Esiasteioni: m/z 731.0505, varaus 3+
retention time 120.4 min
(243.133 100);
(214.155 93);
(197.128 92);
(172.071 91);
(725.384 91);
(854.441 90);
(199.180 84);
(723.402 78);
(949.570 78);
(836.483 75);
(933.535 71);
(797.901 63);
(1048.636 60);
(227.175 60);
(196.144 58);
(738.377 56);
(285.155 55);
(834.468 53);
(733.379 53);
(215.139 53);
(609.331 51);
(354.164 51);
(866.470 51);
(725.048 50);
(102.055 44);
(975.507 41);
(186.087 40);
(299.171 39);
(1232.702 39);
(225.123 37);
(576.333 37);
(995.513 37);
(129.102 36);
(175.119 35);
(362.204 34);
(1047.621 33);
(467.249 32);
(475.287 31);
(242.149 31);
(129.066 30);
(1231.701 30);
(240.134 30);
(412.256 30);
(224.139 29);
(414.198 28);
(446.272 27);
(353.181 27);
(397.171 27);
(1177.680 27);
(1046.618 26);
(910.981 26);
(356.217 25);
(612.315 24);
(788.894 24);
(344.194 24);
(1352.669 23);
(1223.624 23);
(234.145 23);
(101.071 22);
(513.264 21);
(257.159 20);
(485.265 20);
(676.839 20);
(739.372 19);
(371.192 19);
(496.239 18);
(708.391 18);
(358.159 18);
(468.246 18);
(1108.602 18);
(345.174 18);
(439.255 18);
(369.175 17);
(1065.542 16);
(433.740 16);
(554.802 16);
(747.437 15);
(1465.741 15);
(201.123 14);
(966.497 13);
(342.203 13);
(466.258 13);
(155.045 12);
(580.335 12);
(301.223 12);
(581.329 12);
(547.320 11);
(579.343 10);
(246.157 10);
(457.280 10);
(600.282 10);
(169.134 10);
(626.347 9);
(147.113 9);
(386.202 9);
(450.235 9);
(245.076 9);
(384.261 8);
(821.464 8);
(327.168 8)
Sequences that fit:
#1 QIEILELEDLEKEYSLAR: 0.99
Modifications: none
Elemental formula: C97H159N23O34
Calculated monoisotopic mass: 2190.1420 Da
Error: -5.6 ppm
Intensity explained: 41%
Cleavages seen: 15 of 17
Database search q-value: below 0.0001
Taxon: Mus musculus
Residues whose order the peaks leave open: Q1-I2, S15-L16
Matched peaks: a2+ = 214.155; p-NH3+++ = 725.384; y14++ = 854.441; y13++ = 797.901; y6+ = 738.377; y12++ = 733.379; y5+ = 609.331; b3-NH3+ = 354.164; y7+ = 866.470; p-H2O+++ = 725.048; imm. E = 102.055; y16++ = 975.507; b2-NH3+ = 225.123; y8+ = 995.513; y1+ = 175.119; b4-NH3+ = 467.249; b2+ = 242.149; b2-H2O+ = 224.139; y4+ = 446.272; b3-H2O+ = 353.181; y15++ = 910.981; internal IEI = 356.217; y10++ = 612.315; y13-H2O++ = 788.894; y11+ = 1352.669; y10+ = 1223.624; a1+ = 101.071; y11++ = 676.839; b3+ = 371.192; b6-H2O+ = 708.391; internal LED = 358.159; y9+ = 1108.602; b9-H2O+ = 1065.542; y7++ = 433.740; y9++ = 554.802; y12+ = 1465.741; y16-H2O++ = 966.497; b5-NH3+ = 580.335; b5-H2O+ = 579.343; y2+ = 246.157
Apparently also in the isolation window: GNLEVLLFTIQSK/2 at m/z 731.42, with y1+ = 147.113; b2+ = 172.071; y2+ = 234.145; b3+ = 285.155; y3+ = 362.204; b4+ = 414.198; y4+ = 475.287; b5+ = 513.264; y5+ = 576.333; b6+ = 626.347; y6+ = 723.402; y7+ = 836.483; y8+ = 949.570; y9+ = 1048.636; y10+ = 1177.680

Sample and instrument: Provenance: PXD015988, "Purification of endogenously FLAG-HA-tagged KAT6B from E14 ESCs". Organism: Mus musculus. Sample conditions: strain: E14 embryonic stem cells; material: nuclear extract; genotype: endogenous N-terminal FLAG-HA-tagged Kat6b; treatment: FLAG affinity purification, bait KAT6B; extract: anti-FLAG pull-down eluate, in-gel trypsin digest. The sample was digested using trypsin. Recorded with HCD fragmentation (instrument: Orbitrap Fusion Lumos).